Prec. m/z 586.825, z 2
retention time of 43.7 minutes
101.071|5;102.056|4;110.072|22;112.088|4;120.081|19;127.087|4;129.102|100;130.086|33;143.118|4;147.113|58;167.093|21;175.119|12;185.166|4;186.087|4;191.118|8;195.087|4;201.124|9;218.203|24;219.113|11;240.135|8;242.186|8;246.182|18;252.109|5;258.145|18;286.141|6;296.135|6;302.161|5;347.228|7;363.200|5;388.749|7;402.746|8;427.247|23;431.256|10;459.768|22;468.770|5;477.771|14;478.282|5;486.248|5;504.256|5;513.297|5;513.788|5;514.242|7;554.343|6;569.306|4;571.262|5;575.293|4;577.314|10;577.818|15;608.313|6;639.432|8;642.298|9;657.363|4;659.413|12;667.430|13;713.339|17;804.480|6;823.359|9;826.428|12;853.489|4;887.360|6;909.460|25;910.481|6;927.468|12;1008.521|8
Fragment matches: 147.113 y1 +K, 246.182 y2 +V, 347.228 y3 +T, 659.413 y7, 853.489 y8 +H(cam), 427.247 y8^2, 477.771 y9^2 +T, 513.297 y10^2 +A, 219.113 b2 +FA, 514.242 b4 +TH(cam), 571.262 b5 +G, 642.298 b6 +A, 713.339 b7 +A, 826.428 b8 +L, 927.468 b9 +T, 129.102 y1-H2O, 130.086 y1-NH3, 468.770 y9-H2O^2, 909.460 b9-H2O, 1008.521 b10-H2O, 191.118 a2, 486.248 a4, 577.818 precursor-H2O^2, 201.124 internal-TV, 252.109 internal-H(cam)G, 296.135 internal-TH(cam), 110.072 H immonium, 120.081 F immonium
Leading candidate: FATH(cam)GAALTVK (strong, 90%)
Modified residues: carbamidomethylation on H4; Chemical formula: C53H85N15O15; Backbone bonds with an ion: 10 of 10; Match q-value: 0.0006; Protein match: Paraspeckle component 1 (PSPC1, Q8WXF1); Taxon: Homo sapiens; Observed mass: 1171.635 Da; Order taken from the database: none

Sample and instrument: Organism of origin: Homo sapiens. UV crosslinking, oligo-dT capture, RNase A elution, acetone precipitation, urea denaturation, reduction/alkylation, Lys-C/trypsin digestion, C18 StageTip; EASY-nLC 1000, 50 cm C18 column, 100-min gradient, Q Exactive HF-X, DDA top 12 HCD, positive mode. Sample conditions: material: CD4+ T helper cells (TH0 culture); treatment: UV crosslinking; extract: oligo-dT RNA interactome capture eluate, RNase treated. Peptides were produced with trypsin as the protease. The method of fragmentation was HCD.